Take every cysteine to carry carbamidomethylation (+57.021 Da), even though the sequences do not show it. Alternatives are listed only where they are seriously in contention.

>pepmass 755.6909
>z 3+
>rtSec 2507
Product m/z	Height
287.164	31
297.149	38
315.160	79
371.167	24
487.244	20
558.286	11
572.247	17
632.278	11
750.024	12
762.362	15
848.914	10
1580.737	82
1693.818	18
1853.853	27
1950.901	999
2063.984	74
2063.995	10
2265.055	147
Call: NSIPCIGFGPGAEAQAHAPNEK
Match confidence: probable
Mods: only the fixed ones
Elemental formula: C97H149N29O32S
Precursor mass error: -6.0 ppm
Explained intensity: 89%
Cleavages seen: 8 of 21
Neutral mass: 2264.051 Da
Stretches of unproven order: N1-S2, F8-H17, P19-K22
Interpreted peaks: 487.244 [y4]; 558.286 [y5]; 762.362 [y15^2+]; 1580.737 [y16]; 1693.818 [y17]; 1853.853 [y18]; 1950.901 [y19]; 2063.995 [y20]; 315.160 [b3]; 572.247 [b5]; 750.024 [precursor-17^3+]; 2265.055 [precursor]; 632.278 [internal PCIGFG]

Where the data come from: Digested with trypsin.